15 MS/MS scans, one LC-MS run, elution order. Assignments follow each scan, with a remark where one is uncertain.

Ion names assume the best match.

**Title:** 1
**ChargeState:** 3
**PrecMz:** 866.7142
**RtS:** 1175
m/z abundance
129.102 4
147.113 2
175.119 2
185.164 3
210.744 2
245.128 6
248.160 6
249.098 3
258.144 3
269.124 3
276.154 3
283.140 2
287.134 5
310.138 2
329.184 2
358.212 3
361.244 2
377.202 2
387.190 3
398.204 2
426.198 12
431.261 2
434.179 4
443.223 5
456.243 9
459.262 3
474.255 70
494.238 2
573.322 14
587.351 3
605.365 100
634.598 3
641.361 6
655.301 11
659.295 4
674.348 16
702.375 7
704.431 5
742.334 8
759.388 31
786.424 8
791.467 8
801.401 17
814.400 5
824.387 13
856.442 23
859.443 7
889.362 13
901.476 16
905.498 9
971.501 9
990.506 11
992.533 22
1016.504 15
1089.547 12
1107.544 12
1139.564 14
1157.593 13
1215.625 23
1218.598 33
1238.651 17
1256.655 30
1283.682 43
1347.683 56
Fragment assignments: 147.113 is y(1) | 248.160 is y(2) | 361.244 is y(3) | 605.365 is y(5) | 704.431 is y(6) | 791.467 is y(7) | 905.498 is y(8) | 992.533 is y(9) | 329.184 is b(3) | 443.223 is b(4) | 655.301 is b(6) | 742.334 is b(7) | 889.362 is b(8) | 129.102 is y(1)-H2O | 587.351 is y(5)-H2O | 1089.547 is y(10)-H2O | 426.198 is b(4)-NH3 | 358.212 is internal PFI | 398.204 is internal NSVP | 459.262 is internal PFIT
Top hit: KAENPDSM(ox)QEDDNDSNSVPFITK selected as M+1
Confidence: probable, 90%
Alternative assignments: KAENPDSM(ox)QEDDN(deam)DSNSVPFITK - unlikely, 5%
A deamidated peptide is hard to tell from a heavier isotope of the unmodified one.

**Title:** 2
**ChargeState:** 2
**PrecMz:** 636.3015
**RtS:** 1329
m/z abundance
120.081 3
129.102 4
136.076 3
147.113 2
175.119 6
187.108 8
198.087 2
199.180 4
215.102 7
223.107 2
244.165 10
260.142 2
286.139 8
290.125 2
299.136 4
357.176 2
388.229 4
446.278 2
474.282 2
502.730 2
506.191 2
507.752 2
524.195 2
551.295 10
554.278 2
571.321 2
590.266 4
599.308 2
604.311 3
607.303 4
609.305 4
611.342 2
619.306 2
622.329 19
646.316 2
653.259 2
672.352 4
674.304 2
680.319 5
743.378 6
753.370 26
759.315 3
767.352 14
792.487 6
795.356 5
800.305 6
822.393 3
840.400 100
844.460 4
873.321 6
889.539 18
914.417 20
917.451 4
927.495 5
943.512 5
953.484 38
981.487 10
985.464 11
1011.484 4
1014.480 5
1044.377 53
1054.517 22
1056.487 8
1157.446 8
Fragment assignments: 147.113 is y(1) | 244.165 is y(2) | 680.319 is y(6) | 767.352 is y(7) | 914.417 is y(8) | 985.464 is y(9) | 1056.487 is y(10) | 215.102 is b(2) | 286.139 is b(3) | 357.176 is b(4) | 129.102 is y(1)-H2O | 187.108 is a(2) | 120.081 is Imm-F | 136.076 is Imm-Y
Top hit: DVAAFSGYTDPK selected as M+1
Confidence: confident, 99%

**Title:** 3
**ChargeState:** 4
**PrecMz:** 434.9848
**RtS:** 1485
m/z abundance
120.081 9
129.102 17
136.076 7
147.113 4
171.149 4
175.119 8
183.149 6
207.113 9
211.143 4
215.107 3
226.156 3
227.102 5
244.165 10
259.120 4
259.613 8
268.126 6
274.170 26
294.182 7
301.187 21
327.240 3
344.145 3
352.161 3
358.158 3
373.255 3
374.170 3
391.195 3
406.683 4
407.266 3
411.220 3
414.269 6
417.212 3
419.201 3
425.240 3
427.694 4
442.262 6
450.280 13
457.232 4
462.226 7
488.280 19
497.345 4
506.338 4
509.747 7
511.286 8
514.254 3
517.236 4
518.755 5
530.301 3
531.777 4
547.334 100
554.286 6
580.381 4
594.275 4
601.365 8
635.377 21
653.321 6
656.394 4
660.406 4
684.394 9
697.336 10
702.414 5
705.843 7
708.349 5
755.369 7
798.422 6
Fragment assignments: 147.113 is y(1) | 244.165 is y(2) | 301.187 is y(3) | 414.269 is y(4) | 705.843 is y(12) 2+ | 755.369 is y(13) 2+ | 327.240 is b(3) | 442.262 is b(4) | 684.394 is b(6) | 531.777 is b(9) 2+ | 129.102 is y(1)-H2O | 226.156 is y(2)-H2O | 511.286 is y(5)-NH3 | 518.755 is y(9)-NH3 2+ | 697.336 is y(12)-NH3 2+ | 211.143 is b(2)-NH3 | 425.240 is b(4)-NH3 | 554.286 is b(5)-NH3 | 653.321 is b(11)-H2O 2+ | 656.394 is a(6) | 344.145 is internal VDE | 358.158 is internal DEL | 457.232 is internal VDEL | 120.081 is Imm-F
Top hit: KVVDELKPEFNLGPK with an aluminium ion in place of three protons (+23.958 Da) (unlocalised)
Confidence: probable, 90%

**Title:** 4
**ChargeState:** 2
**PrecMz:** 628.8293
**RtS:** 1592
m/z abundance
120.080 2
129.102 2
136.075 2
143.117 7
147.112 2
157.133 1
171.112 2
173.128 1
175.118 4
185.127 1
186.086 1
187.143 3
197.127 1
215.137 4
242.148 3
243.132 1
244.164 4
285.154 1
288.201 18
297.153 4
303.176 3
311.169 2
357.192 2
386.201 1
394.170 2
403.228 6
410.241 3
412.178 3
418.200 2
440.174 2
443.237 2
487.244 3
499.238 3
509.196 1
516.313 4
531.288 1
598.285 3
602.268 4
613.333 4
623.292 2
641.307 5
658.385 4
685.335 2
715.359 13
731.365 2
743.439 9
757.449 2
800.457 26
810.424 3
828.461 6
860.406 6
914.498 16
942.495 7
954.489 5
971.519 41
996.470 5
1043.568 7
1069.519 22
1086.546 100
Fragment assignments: 147.112 is y(1) | 244.164 is y(2) | 487.244 is y(4) | 602.268 is y(5) | 715.359 is y(6) | 828.461 is y(7) | 942.495 is y(8) | 243.132 is b(2) | 129.102 is y(1)-H2O | 810.424 is y(7)-H2O | 215.137 is a(2)
Top hit: ELANILDENPK selected as M+1
Confidence: probable, 90%

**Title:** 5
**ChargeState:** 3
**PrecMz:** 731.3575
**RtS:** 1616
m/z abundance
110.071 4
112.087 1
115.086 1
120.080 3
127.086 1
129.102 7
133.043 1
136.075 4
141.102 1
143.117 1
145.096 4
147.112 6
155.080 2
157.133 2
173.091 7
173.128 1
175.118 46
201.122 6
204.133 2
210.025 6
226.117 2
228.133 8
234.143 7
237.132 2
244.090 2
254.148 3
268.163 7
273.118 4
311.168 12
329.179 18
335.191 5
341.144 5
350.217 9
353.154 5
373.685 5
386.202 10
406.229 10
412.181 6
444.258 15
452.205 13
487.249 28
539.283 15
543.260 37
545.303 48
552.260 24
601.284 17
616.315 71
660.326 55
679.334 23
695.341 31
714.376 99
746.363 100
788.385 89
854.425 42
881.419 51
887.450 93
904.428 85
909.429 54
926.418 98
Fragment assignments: 175.118 is y(1) | 444.258 is y(4) | 545.303 is y(5) | 660.326 is y(6) | 788.385 is y(7) | 887.450 is y(8) | 350.217 is b(3) | 854.425 is b(7) | 110.071 is Imm-H | 112.087 is Imm-R-NH3 | 120.080 is Imm-F
Top hit: VLHVEFEM(ox)DSVVQDTPATR selected as M+3
Confidence: probable, 90%

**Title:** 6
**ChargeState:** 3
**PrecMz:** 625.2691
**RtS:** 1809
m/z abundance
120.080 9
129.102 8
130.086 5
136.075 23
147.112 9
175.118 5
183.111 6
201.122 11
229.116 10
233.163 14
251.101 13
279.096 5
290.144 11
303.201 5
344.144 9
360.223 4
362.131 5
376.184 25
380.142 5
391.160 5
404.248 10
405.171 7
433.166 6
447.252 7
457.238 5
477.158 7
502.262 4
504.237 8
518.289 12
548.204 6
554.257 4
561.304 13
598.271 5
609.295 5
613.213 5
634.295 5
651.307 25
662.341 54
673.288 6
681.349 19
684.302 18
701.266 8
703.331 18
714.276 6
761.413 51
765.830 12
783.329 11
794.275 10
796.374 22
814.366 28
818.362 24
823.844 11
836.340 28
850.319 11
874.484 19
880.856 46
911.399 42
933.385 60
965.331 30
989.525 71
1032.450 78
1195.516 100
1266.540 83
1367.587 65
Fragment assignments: 147.112 is y(1) | 303.201 is y(3) | 404.248 is y(4) | 518.289 is y(5) | 681.349 is y(6) | 818.362 is y(7) | 933.385 is y(8) | 1032.450 is y(9) | 1195.516 is y(10) | 598.271 is y(10) 2+ | 1266.540 is y(11) | 1367.587 is y(12) | 684.302 is y(12) 2+ | 765.830 is y(13) 2+ | 880.856 is y(15) 2+ | 229.116 is b(2) | 344.144 is b(3) | 129.102 is y(1)-H2O | 130.086 is y(1)-NH3 | 201.122 is a(2) | 251.101 is internal DY-CO | 279.096 is internal DY | 362.131 is internal DYT-H2O | 380.142 is internal DYT | 136.075 is Imm-Y
Top hit: LDDYTAYVDDYNTGVK with a sodium ion in place of a proton (+21.982 Da) (unlocalised)
Confidence: probable, 90%

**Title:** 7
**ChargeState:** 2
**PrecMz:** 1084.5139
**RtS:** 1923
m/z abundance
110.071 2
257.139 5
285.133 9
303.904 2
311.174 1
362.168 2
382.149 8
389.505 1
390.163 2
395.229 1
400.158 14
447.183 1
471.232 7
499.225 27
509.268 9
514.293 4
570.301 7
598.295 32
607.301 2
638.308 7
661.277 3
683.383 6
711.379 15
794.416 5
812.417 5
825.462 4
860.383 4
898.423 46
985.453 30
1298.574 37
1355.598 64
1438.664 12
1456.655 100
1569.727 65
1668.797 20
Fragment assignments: 395.229 is y(3) | 509.268 is y(5) | 638.308 is y(6) | 898.423 is y(8) | 985.453 is y(9) | 1298.574 is y(12) | 1355.598 is y(13) | 1456.655 is y(14) | 1569.727 is y(15) | 1668.797 is y(16) | 285.133 is b(2) | 400.158 is b(3) | 499.225 is b(4) | 598.295 is b(5) | 711.379 is b(6) | 812.417 is b(7) | 382.149 is b(3)-H2O | 794.416 is b(7)-H2O | 257.139 is a(2) | 471.232 is a(4) | 570.301 is a(5) | 683.383 is a(6) | 362.168 is internal FDV | 390.163 is internal PYE | 447.183 is internal PYEG | 661.277 is internal PSESPY | 110.071 is Imm-H
Top hit: HFDVVITGPSESPYEGGTFK selected as M+1
Confidence: confident, 99%

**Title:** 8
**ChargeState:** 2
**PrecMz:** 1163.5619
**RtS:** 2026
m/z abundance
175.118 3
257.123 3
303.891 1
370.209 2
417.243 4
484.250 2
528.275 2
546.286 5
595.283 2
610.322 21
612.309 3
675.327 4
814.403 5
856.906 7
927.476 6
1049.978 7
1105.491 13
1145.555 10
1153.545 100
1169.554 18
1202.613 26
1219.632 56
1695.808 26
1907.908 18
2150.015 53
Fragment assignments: 175.118 is y(1) | 417.243 is y(3) | 546.286 is y(4) | 675.327 is y(5) | 1219.632 is y(9) | 610.322 is y(9) 2+ | 856.906 is y(13) 2+ | 257.123 is b(3) | 370.209 is b(4) | 484.250 is b(5) | 612.309 is b(6) | 1105.491 is b(10) | 1907.908 is b(16) | 2150.015 is b(18) | 528.275 is y(4)-H2O | 814.403 is y(6)-NH3 | 927.476 is y(7)-NH3 | 1202.613 is y(9)-NH3 | 1695.808 is y(13)-NH3 | 595.283 is b(6)-NH3 | 1153.545 is p-H2O 2+
Top hit: AGQINQSQYDQFLREEIER selected as M+2
Confidence: confident, 99%

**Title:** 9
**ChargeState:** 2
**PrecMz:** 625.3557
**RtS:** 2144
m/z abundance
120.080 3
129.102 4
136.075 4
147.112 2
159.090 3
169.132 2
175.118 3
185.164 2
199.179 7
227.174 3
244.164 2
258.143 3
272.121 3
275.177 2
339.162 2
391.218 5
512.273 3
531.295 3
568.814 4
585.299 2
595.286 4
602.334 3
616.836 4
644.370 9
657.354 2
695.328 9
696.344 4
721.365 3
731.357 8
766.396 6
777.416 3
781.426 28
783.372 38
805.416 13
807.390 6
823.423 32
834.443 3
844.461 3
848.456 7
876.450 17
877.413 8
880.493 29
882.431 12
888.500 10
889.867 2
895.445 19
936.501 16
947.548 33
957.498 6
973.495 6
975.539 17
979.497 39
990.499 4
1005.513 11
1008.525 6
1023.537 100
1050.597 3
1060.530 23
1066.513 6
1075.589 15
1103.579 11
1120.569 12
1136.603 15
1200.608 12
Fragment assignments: 147.112 is y(1) | 766.396 is y(7) | 823.423 is y(8) | 936.501 is y(9) | 1023.537 is y(10) | 512.273 is y(10) 2+ | 568.814 is y(11) 2+ | 227.174 is b(2) | 975.539 is b(10) | 129.102 is y(1)-H2O | 258.143 is y(2)-NH3 | 805.416 is y(8)-H2O | 199.179 is a(2) | 947.548 is a(10) | 616.836 is p-NH3 2+
Top hit: LLSLGGLEAVQK, carrying a sodium ion in place of a proton (+21.982 Da) at an undetermined site
Confidence: probable, 90%

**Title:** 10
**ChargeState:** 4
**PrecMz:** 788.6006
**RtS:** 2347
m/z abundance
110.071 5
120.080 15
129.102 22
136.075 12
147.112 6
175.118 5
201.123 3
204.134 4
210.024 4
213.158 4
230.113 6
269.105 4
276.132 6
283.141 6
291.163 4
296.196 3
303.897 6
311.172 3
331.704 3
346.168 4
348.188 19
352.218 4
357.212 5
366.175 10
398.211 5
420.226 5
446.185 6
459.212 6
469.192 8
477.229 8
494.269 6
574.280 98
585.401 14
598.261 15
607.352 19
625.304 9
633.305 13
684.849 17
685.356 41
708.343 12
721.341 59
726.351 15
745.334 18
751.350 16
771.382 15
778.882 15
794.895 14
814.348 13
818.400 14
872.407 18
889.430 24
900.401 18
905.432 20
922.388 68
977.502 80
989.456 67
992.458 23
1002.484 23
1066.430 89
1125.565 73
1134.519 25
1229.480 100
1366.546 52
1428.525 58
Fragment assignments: 147.112 is y(1) | 204.134 is y(2) | 291.163 is y(3) | 348.188 is y(4) | 477.229 is y(5) | 574.280 is y(6) | 721.341 is y(7) | 1066.430 is y(10) | 1229.480 is y(11) | 1366.546 is y(12) | 922.388 is y(16) 2+ | 357.212 is b(3) | 607.352 is b(5) | 420.226 is b(7) 2+ | 129.102 is y(1)-H2O | 459.212 is y(5)-H2O | 230.113 is y(5)-H2O 2+ | 269.105 is internal HM | 366.175 is internal DIH | 494.269 is internal KDIH | 110.071 is Imm-H | 120.080 is Imm-F | 136.075 is Imm-Y
Top hit: LKDIHMTYFGTGC(cam)IFHYDDDFPEGSGK selected as M+1
Confidence: confident, 99%

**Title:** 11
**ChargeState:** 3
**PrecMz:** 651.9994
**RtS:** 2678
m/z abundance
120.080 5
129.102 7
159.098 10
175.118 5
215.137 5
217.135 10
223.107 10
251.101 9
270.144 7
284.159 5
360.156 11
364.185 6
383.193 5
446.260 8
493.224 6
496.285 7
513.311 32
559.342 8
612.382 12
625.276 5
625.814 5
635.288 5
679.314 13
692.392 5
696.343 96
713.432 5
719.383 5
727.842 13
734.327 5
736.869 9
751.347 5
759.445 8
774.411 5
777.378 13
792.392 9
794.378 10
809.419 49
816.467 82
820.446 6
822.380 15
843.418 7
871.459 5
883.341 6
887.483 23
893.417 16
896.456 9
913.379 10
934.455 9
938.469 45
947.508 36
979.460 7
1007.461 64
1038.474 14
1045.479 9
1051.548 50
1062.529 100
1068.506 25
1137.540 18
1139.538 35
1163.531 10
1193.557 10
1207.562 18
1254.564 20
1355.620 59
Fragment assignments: 446.260 is y(4) | 559.342 is y(5) | 809.419 is y(7) | 896.456 is y(8) | 1068.506 is y(10) | 1139.538 is y(11) | 1254.564 is y(12) | 1355.620 is y(13) | 727.842 is y(14) 2+ | 777.378 is y(15) 2+ | 792.392 is y(7)-NH3 | 270.144 is b(3)-H2O
Top hit: VSTLVVTDAGDSDILKLDA, carrying a sodium ion in place of a proton (+21.982 Da) at an undetermined site
Confidence: probable, 90%

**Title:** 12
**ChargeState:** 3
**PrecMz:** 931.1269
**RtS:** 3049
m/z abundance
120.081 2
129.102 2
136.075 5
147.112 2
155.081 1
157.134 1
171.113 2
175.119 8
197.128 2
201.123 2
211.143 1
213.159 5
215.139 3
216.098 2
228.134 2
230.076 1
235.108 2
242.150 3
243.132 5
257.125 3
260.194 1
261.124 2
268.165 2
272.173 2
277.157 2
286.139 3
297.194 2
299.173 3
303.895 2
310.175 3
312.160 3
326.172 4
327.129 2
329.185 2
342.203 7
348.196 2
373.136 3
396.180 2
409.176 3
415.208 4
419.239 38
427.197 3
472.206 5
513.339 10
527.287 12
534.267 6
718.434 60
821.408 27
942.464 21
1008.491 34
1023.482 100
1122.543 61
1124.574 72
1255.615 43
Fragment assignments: 175.119 is y(1) | 419.239 is y(3) | 534.267 is y(4) | 821.408 is y(7) | 1023.482 is y(9) | 1122.543 is y(10) | 1124.574 is b(11) | 171.113 is internal AV | 201.123 is internal SL | 215.139 is internal LE-CO | 243.132 is internal LE | 268.165 is internal PAV | 286.139 is internal TSP | 326.172 is internal LDP | 373.136 is internal ADAD | 120.081 is Imm-F
Top hit: LLESPETSPAVVADADAVSDSSLDPFR selected as M+3
Confidence: probable, 90%

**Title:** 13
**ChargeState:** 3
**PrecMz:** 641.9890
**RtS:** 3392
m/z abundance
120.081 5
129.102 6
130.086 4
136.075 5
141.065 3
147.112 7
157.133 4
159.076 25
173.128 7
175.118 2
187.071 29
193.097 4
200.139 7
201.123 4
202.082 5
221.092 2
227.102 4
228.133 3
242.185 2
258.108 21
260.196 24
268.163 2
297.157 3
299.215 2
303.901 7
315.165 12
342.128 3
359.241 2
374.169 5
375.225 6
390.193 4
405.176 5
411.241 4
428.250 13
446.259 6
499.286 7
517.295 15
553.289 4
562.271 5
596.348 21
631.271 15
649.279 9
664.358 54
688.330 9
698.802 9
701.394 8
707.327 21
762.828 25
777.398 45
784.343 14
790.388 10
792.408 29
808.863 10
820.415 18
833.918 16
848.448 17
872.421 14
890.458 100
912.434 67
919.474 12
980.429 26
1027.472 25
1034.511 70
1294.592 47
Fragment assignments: nothing assigned
Top hit: unknown

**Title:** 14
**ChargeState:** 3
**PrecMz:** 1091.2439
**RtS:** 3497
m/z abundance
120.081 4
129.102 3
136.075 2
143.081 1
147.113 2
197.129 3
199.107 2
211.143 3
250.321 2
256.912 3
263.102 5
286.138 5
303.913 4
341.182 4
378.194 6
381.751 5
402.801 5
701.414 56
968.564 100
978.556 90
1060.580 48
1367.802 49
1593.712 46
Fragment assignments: 147.113 is y(1) | 378.194 is y(4) | 701.414 is y(7) | 968.564 is y(10) | 1367.802 is y(14) | 978.556 is y(20) 2+ | 143.081 is b(2) | 129.102 is y(1)-H2O | 197.129 is internal VP | 211.143 is internal PI | 263.102 is internal FD | 286.138 is internal GLD | 120.081 is Imm-F | 136.075 is Imm-Y
Top hit: AAFDNTGLDFVYPYGATVSALKPAVPILSSGK selected as M+2
Confidence: possible, 55%
Alternative assignments: other - possible, 45%

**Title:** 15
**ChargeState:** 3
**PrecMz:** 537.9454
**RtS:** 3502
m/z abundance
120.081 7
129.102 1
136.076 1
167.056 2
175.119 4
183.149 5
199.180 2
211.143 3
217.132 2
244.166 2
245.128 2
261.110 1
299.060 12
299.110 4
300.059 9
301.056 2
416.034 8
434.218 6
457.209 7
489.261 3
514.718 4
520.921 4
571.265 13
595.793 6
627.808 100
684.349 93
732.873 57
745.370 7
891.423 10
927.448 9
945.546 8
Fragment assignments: 175.119 is y(1) | 434.218 is y(3) | 891.423 is y(8) | 514.718 is y(9) 2+ | 571.265 is y(10) 2+ | 627.808 is y(11) 2+ | 684.349 is y(12) 2+ | 732.873 is y(13) 2+ | 245.128 is b(2) | 217.132 is a(2) | 183.149 is internal PI-CO | 211.143 is internal PI | 120.081 is Imm-F
Top hit: FPILLDAVASEMQR and a sodium ion in place of a proton (+21.982 Da), position not fixed by the fragments
Confidence: probable, 90%

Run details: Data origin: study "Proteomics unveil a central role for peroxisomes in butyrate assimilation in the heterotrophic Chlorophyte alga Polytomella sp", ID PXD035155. The material is from Polytomella sp. SAG 198.80. Recorded for this sample: strain: SAG 198.80; material: cells; medium: HAP medium with acetate (1 gC/L); time: exponential growth phase. Protease used: trypsin. Which instrument? Q Exactive HF.